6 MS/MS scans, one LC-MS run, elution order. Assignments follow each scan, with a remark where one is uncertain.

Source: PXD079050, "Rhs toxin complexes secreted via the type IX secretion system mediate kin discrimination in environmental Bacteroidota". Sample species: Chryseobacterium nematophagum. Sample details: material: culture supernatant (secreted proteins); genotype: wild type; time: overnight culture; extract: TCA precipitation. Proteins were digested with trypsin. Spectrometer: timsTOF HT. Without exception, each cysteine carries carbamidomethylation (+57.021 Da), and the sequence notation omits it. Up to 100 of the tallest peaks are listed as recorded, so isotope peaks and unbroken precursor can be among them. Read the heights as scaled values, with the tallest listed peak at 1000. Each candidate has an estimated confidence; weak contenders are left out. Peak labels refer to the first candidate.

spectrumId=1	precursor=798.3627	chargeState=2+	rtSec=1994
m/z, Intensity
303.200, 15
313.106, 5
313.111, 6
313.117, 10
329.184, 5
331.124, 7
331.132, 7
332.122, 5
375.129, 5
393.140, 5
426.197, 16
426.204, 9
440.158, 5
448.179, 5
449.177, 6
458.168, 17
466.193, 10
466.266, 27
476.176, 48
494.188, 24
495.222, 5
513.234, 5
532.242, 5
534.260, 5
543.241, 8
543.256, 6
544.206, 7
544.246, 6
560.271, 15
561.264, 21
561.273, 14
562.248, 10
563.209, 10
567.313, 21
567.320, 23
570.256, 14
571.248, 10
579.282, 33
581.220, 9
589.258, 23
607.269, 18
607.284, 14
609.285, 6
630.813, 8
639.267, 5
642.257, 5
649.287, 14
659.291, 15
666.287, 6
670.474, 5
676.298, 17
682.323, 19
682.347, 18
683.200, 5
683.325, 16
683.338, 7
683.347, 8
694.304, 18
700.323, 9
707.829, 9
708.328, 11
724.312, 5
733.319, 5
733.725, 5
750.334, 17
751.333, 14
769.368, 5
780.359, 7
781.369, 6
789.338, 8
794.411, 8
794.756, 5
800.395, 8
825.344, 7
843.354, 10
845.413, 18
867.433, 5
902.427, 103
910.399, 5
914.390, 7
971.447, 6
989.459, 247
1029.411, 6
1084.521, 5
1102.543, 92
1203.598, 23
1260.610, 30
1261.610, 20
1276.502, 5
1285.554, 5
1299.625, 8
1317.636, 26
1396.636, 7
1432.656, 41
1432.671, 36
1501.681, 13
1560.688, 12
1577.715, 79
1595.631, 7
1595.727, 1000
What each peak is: y3 +GVK at 303.20, y4 +Y at 466.27, y5 +T at 567.31, y6 +D at 682.35, y7 +Y at 845.41, y8 +G at 902.43, y9 +S at 989.46, y10 +I at 1102.54, y11 +T at 1203.60, y12 +G at 1260.61, y12 2+ at 630.81, y13 +G at 1317.64, y14 +N(+0.98) at 1432.66, b4 at 393.14, b5 +T at 494.19, b6 +I at 607.27, b7 +S at 694.30, b9 +GY at 914.39, b10 +D at 1029.41, y9-H2O at 971.45, y10-H2O at 1084.52, y10-NH3 2+ at 543.26, y13-H2O at 1299.63, y14-H2O 2+ at 707.83, y14-NH3 2+ at 708.33, b4-H2O at 375.13, b5-H2O at 476.18, b6-H2O at 589.26, b7-H2O at 676.30, b8-H2O at 733.32, b12-NH3 at 1276.50, a5 at 466.19, precursor at 1595.73, int. GGTI at 329.18, int. N(+0.98)GGT at 331.12, y12 isotope at 1261.61
Best hit: YN(+0.98)GGTISGYDTYGVK
Probability: 99%
Formula: C71H102N16O26 | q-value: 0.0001

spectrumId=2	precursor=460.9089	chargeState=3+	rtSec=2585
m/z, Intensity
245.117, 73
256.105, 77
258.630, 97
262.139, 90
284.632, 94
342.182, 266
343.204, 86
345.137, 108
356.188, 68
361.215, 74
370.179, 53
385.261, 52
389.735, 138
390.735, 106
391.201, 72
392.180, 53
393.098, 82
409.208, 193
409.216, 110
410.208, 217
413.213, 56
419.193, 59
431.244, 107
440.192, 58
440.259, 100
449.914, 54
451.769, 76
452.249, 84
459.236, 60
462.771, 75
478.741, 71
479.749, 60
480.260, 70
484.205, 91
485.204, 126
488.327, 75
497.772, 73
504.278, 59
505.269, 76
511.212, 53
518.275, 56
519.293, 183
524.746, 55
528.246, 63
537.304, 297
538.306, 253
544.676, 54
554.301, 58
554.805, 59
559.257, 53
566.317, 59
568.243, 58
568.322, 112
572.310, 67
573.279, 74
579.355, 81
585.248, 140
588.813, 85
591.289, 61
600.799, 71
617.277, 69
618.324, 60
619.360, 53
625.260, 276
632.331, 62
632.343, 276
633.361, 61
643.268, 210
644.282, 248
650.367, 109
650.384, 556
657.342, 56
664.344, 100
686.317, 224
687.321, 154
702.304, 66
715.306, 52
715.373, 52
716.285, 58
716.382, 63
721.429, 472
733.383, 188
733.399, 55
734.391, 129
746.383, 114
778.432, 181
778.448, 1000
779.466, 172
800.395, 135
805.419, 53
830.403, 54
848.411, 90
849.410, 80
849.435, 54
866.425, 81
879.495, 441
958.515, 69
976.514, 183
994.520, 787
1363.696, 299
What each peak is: y2 +DK at 262.14, y3 +F at 409.21, y4 +K at 537.30, y5 +L at 650.38, y6 +A at 721.43, y6 2+ at 361.22, y7 +G at 778.45, y8 +T at 879.50, y9 +D at 994.52, y9 2+ at 497.77, y10 2+ +I at 554.30, y2-NH3 at 245.12, y3-H2O at 391.20, y3-NH3 at 392.18, y4-H2O at 519.29, y5-NH3 at 633.36, y8-H2O 2+ at 431.24, y9-H2O at 976.51, y11-H2O 2+ at 588.81, b2-H2O at 256.11, int. LKFD at 504.28, y10 2+ isotope at 554.81
Best hit: WSIDTGALKFDK
Probability: 99%
Formula: C64H97N15O19 | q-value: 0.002

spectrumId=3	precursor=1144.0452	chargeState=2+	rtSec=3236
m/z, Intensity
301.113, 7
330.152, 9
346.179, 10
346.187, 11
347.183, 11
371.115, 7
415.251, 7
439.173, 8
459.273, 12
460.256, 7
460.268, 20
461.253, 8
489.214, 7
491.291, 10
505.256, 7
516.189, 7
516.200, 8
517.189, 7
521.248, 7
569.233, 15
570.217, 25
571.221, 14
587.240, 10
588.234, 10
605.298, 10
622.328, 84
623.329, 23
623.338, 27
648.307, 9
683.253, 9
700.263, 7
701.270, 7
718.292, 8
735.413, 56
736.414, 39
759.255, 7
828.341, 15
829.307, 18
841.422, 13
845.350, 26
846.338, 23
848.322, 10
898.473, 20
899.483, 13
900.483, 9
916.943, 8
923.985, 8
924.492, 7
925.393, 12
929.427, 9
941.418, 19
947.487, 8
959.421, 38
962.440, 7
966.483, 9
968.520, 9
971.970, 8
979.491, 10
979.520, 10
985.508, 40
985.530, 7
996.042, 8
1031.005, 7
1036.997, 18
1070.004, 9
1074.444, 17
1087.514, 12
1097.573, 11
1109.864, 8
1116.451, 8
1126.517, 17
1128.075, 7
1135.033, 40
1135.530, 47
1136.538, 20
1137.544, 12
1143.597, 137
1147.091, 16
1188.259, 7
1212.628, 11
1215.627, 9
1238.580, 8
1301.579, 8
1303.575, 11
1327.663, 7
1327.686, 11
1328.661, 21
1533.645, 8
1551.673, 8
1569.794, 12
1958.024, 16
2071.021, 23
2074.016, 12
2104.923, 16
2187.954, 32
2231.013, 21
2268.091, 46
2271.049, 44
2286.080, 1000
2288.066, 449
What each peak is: y3 +GNR at 346.19, y4 +L at 459.27, y5 +Y at 622.33, y6 +I at 735.41, y7 +Y at 898.47, y8 +S at 985.51, y11 +DN(+0.98)L at 1328.66, y13 +QI at 1569.79, b5 at 516.20, b6 +A at 587.24, b8 +MQ at 846.34, b9 +I at 959.42, b10 +D at 1074.44, y5-NH3 at 605.30, b4-NH3 at 371.12, b6-H2O at 569.23, b6-NH3 at 570.22, b7-H2O at 700.26, b8-NH3 at 829.31, b9-H2O at 941.42, precursor-H2O 2+ at 1135.03, int. N(+0.98)GQ at 301.11, b6-NH3 isotope at 571.22, y5 isotope at 623.33, y6 isotope at 736.41, y7 isotope at 899.48, y7 2nd isotope at 900.48, precursor-H2O 2+ isotope at 1135.53
Best hit: NTN(+0.98)GQAMQIDN(+0.98)LSYIYLGNR
Probability: 60%
Alternatives: N(+0.98)TNGQAMQIDN(+0.98)LSYIYLGNR (15%); NTNGQ(+0.98)AMQIDN(+0.98)LSYIYLGNR (10%); N(+0.98)TNGQAMQIDNLSYIYLGNR via the M+1 peak (10%)
From protein: RHS repeat-associated core domain-containing protein (D1632_15395, A0A3M7L9P9) | Protein positions: 651-670

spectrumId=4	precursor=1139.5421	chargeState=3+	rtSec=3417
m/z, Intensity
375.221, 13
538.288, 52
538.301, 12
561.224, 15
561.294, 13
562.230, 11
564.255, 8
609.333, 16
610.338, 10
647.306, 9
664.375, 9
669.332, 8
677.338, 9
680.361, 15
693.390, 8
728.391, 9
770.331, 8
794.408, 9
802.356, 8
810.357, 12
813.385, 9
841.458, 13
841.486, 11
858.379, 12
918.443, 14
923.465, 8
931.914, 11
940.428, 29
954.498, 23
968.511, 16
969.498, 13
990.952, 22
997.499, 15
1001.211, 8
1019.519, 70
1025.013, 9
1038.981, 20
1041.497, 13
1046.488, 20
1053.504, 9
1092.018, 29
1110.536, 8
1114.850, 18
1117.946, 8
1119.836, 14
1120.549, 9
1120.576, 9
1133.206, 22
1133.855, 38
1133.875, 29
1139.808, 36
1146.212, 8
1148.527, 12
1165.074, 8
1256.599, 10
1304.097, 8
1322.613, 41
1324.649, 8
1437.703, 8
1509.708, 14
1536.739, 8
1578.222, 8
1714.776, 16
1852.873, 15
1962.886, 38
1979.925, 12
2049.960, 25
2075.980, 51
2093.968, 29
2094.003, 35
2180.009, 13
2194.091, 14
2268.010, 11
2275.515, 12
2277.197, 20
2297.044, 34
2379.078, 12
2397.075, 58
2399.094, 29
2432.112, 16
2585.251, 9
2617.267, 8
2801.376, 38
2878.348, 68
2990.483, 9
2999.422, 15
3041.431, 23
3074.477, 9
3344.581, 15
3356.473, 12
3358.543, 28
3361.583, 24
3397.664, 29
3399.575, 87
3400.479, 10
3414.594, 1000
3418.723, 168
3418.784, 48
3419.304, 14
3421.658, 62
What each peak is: y3 +IDK at 375.22, y4 +Y at 538.29, y5 +A at 609.33, y6 +A at 680.36, y7 +N at 794.41, y9 +PQ at 1019.52, y10 +T at 1120.58, y12 +SD at 1322.61, y14 +TL at 1536.74, b7 at 813.39, b14 2+ at 810.36, b16 2+ +LF at 940.43, b17 2+ +T at 990.95, b18 +L at 2093.97, b20 2+ +SD at 1148.53, b21 +T at 2397.08, b26 at 2878.35, b27 +Y at 3041.43, y23-H2O at 2585.25, y26-NH3 at 2999.42, b15-H2O at 1714.78, b15-NH3 2+ at 858.38, b16-NH3 2+ at 931.91, b17-H2O at 1962.89, b18-H2O at 2075.98, b18-NH3 2+ at 1038.98, b21-H2O at 2379.08, precursor-H2O 3+ at 1133.21, y5 isotope at 610.34
Best hit: VGNEYHILFDDDNSLFTLSDTPQNAAYIDK via the M+1 peak
Probability: 90%
Formula: C152H223N37O53 | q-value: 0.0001 | From protein: Protein glutaminase domain-containing protein (D1632_06085, A0A3M7LCN2) | Protein positions: 60-89

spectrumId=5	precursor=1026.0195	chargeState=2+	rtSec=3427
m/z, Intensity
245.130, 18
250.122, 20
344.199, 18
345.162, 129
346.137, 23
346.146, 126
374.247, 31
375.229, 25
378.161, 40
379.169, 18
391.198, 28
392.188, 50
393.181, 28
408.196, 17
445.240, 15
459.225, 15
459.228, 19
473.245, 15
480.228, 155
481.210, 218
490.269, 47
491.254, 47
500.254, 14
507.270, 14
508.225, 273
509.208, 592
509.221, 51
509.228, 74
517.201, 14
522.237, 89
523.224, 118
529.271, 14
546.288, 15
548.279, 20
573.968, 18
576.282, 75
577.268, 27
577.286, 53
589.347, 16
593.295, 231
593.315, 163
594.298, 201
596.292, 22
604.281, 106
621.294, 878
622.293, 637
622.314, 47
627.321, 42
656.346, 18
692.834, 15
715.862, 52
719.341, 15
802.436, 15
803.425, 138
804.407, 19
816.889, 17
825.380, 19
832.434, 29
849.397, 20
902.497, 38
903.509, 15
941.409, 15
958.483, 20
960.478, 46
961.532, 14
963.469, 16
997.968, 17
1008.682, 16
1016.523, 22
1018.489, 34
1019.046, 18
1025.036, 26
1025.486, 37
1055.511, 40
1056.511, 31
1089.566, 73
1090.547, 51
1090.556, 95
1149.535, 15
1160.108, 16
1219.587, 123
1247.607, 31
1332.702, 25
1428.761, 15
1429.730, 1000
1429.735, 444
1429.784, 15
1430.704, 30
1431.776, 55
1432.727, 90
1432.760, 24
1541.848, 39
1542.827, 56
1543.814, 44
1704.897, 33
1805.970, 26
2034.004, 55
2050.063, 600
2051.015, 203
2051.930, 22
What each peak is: y3 +LNK at 374.25, y7 at 803.43, y8 +V at 902.50, y10 +GM at 1090.56, y11 +E at 1219.59, y12 +I at 1332.70, y13 +P at 1429.74, y14 +I at 1542.83, y17 2+ +VN(+0.98)Y at 960.48, b3 +MVN(+0.98) at 346.15, b4 +Y at 509.21, b6 +IP at 719.34, b7 +I at 832.43, b9 +EG at 1018.49, b10 +M at 1149.54, y9-NH3 at 1016.52, b5-H2O at 604.28, a4 at 481.21, precursor at 2051.02, int. VN(+0.98)YI at 491.25, int. PIEGMV at 627.32
Best hit: MVN(+0.98)YIPIEGMVSQ(+0.98)NVLNK
Probability: 35%
Alternatives: MVN(+0.98)YIPIEGMVSQNVLN(+0.98)K (35%); MVN(+0.98)YIPIEGMVSQN(+0.98)VLNK (25%)

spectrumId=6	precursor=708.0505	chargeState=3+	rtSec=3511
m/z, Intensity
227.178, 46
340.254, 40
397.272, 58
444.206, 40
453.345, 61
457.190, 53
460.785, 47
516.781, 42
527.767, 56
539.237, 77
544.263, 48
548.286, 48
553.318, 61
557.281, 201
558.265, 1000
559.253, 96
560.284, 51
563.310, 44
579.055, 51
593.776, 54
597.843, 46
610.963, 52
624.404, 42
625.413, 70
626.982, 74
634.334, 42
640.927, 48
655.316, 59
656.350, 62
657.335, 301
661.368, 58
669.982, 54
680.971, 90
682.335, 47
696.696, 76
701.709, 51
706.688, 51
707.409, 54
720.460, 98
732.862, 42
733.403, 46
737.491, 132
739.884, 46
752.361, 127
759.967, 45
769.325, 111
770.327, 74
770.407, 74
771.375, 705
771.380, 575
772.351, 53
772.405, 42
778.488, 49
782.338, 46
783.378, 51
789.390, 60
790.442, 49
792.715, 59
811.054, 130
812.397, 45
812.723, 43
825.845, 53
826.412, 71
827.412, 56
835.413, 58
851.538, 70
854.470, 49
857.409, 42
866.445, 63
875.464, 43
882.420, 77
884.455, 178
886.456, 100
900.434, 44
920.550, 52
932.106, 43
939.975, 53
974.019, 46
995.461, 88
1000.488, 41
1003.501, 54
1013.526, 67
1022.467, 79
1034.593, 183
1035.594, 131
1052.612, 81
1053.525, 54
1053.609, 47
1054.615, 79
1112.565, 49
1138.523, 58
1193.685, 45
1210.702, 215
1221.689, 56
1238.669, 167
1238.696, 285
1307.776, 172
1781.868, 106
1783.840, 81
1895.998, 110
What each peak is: y5 at 558.27, y6 +V at 657.34, y7 +N at 771.38, y8 +I at 884.46, y16 2+ at 835.41, y18 +IL at 1896.00, b2 +II at 227.18, b3 +I at 340.25, b4 +L at 453.35, b6 +GN at 624.40, b7 +L at 737.49, b9 +GG at 851.54, b11 +SN at 1052.61, b12 +W at 1238.70, y9-NH3 at 1053.53, y16-H2O 2+ at 826.41, y18-NH3 2+ at 939.98, b7-NH3 at 720.46, b10-H2O at 920.55, b11-H2O at 1034.59, b12-NH3 at 1221.69, a12 at 1210.70, b11-H2O isotope at 1035.59, b11 isotope at 1053.61
Best hit: IIILGNLGGSNWINVPNN(+0.98)GR
Probability: 70%
Alternatives: IIILGNLGGSNWINVPN(+0.98)NGR (15%)